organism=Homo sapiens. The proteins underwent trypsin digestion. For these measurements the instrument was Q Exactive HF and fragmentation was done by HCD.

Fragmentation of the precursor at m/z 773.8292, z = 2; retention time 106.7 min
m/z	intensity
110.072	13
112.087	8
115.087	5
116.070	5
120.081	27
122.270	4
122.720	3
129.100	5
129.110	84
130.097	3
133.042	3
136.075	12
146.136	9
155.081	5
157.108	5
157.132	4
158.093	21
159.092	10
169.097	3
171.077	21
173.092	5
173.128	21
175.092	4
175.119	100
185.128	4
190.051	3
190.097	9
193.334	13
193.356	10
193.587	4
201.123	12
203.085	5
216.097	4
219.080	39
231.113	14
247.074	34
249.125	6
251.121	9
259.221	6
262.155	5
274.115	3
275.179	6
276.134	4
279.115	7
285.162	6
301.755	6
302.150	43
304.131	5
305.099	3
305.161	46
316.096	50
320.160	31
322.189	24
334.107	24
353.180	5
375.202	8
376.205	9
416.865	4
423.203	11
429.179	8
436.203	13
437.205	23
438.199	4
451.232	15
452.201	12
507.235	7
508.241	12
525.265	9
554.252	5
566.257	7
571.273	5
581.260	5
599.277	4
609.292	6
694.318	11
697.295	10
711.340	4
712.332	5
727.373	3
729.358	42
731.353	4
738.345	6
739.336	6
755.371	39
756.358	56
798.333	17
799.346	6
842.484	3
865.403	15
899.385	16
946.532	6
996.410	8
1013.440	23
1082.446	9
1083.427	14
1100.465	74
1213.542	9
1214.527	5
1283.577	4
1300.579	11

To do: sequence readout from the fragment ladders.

Converting the precursor at m/z 773.8292 (2+) to neutral mass gives 1545.644 Da.

Take water plus a proton (19.018) as the start and read the y series from the C-terminus:
y1 175.119: +156.101 = R
y2 322.189: +147.070 = F
y3 451.232: +129.043 = E
y4 566.257: +115.025 = D
y5 697.295: +131.038 = M
y6 798.333: +101.038 = T
y7 899.385: +101.052 = T
y8 1013.440: +114.055 = N
y9 1100.465: +87.025 = S
y10 1213.542: +113.077 = L/I
y11 1300.579: +87.037 = S
From the final y ion to the full peptide (MH+): 246.07 = a gap that fits D + M (order open)

The b ions, taken from the N-terminus, build up from a proton (1.007):
b2 247.074: +246.067 = a gap that fits D + M (order open)
b3 334.107: +87.033 = S

Result: <gap 246.067>SLSNTTMDEFR, incomplete where a mass is shown. L stands for leucine or isoleucine, which have the same mass.

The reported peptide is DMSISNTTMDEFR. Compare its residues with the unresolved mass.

Gap 246.067 -> DM (246.067)
Total: 1545.644 Da calculated, 1545.644 Da from the precursor.

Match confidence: 0.99
Fragment annotation: imm(R-NH3) 112.087, imm(F) 120.081, y(1)-H2O 157.108, y(1)-NH3 158.093, int(SI-CO) 173.128, y(1) 175.119, int(SI) 201.123, int(NT) 216.097, a(2) 219.080, b(2) 247.074, y(2)-NH3 305.161, b(3)-H2O 316.096, y(2) 322.189, b(3) 334.107, b(4)-H2O 429.179, y(3) 451.232, y(4) 566.257, y(5) 697.295, y(6) 798.333, y(7) 899.385, y(8)-NH3 996.410, y(8) 1013.440, y(9)-H2O 1082.446, y(9)-NH3 1083.427, y(9) 1100.465, y(10) 1213.542, y(11)-NH3 1283.577, y(11) 1300.579